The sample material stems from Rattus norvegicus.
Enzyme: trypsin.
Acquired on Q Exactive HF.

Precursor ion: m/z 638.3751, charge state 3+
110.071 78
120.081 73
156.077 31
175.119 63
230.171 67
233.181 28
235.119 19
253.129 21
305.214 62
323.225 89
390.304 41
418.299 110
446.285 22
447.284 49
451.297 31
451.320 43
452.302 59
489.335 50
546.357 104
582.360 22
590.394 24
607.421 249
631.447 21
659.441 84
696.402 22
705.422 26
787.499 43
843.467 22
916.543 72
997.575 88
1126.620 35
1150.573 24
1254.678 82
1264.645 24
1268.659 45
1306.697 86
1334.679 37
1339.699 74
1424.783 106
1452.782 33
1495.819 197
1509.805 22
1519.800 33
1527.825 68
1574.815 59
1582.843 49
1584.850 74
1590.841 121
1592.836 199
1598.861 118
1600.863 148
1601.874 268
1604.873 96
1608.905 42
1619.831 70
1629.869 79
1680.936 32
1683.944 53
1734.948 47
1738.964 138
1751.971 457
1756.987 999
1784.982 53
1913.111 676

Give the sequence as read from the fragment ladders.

The precursor ion (m/z 638.3751, charge 3+) has a neutral mass of 1912.103 Da.

y series from the C-terminal end, starting value H2O + H+ (19.018):
y1 175.119: +156.101 = R
y2 607.421: +432.302 = K(+304.21)
y 997.575: +390.154 = a gap of unknown composition
y 1126.620: +129.045 = E
y 1254.678: +128.058 = Q
y 1424.783: +170.105 = possibly A + V, or G + L/I (order not shown)
y 1495.819: +71.036 = A
Delta (MH+ - last y): 417.29 = L/I with the terminal +304.21

From the N-terminus, the b series, with one proton (1.007) as its origin:
b1 418.299: +417.292 = L/I with the terminal +304.21
b2 489.335: +71.036 = A
b3 546.357: +57.022 = G
b4 659.441: +113.084 = L/I
b5 787.499: +128.058 = Q
b6 916.543: +129.044 = E
b 1306.697: +390.154 = a gap of unknown composition
What is left from the last b ion to MH+ less water: 588.40 = possibly K(+304.21) + R (order not shown)

Combined: [TMTpro]-LAGLQE[390.154]K[TMTpro]R. These steps give only the mass of each gap. L stands for leucine or isoleucine, which have the same mass.

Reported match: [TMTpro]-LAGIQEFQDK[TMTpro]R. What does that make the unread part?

The gap of 390.154 is FQD, calculated 390.154.
Total: 1912.103 Da calculated, 1912.103 Da from the precursor.

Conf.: 99%
Fragment assignments:
120.081 → imm F
175.119 → y_1
305.214 → cleaved tag
390.304 → a_1
418.299 → b_1
489.335 → b_2
546.357 → b_3
590.394 → y_2-NH3
607.421 → y_2
631.447 → a_4
659.441 → b_4
705.422 → y_3-NH3
787.499 → b_5
916.543 → b_6
997.575 → y_5
1126.620 → y_6
1254.678 → y_7
1306.697 → b_9
1424.783 → y_9
1495.819 → y_10
1913.111 → p